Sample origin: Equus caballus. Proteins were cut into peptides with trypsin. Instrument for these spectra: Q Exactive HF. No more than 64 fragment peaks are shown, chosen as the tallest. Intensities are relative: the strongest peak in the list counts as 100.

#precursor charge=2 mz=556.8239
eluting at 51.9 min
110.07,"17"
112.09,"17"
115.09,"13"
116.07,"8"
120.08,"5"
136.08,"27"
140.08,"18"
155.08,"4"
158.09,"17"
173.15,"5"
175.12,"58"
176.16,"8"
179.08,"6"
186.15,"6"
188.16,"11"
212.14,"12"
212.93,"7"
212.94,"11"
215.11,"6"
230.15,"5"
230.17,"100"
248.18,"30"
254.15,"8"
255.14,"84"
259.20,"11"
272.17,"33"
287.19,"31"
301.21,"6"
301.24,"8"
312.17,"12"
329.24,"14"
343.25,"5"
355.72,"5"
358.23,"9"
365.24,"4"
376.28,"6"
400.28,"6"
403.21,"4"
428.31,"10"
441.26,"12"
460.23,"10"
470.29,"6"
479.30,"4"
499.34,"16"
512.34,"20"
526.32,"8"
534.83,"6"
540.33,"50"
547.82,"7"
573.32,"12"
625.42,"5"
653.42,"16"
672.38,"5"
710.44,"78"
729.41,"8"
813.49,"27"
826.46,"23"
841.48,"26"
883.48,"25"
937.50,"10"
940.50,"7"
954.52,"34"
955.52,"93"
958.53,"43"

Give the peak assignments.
{"y1": 175.12, "y2": 272.17, "y3": 403.21, "y4": 460.23, "y5": 573.32, "y6": 672.38, "y7": 729.41, "y8": 826.46, "b1": 287.19, "b3": 441.26, "b4": 540.33, "b5": 653.42, "b6": 710.44, "b7": 841.48, "y1-NH3": 158.09, "y2-NH3": 255.14, "a1": 259.20, "a4": 512.34, "a5": 625.42, "a7": 813.49, "prec-H2O 2+": 547.82, "internal PG": 155.08, "internal PGV": 254.15, "imm R-NH3": 112.09, "whole tag": 230.17}

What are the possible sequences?
(+229.16)-GPGVLGMPR
P(correct): 0.99
Competing matches: none in contention

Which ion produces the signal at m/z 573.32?
The ion at m/z 573.32 is y5, corresponding to the last 5 residues (LGMPR), charge 1+.

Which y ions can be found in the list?
y1, y2, y3, y4, y5, y6, y7 and y8.

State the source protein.
Immunoglobulin-like and fibronectin type III domain-containing protein 1 (A0A3Q2HDI2), residues 1403 to 1411 (other genes whose proteins hold it: 1).